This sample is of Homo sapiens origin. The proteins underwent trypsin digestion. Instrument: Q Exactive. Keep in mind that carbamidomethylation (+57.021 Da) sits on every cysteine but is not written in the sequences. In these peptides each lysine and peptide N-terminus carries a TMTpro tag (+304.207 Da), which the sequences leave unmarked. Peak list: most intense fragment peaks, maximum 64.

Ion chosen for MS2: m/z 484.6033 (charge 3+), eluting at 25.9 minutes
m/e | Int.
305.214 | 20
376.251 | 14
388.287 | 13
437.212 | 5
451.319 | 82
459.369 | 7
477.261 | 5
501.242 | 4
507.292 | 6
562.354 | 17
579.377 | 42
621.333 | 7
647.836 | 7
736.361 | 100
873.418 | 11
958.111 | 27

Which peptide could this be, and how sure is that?
AMGGDHQK
Confidence in the match: 0.99

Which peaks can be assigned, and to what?
305.214 is cleaved tag | 376.251 is b(1) | 437.212 is b(6)^2 | 451.319 is y(1) | 501.242 is b(7)^2 | 507.292 is b(2) | 562.354 is y(2)-NH3 | 579.377 is y(2) | 621.333 is b(4) | 736.361 is b(5) | 873.418 is b(6)

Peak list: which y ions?
y1 and y2.

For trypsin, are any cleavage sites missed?
Missed cleavages: none.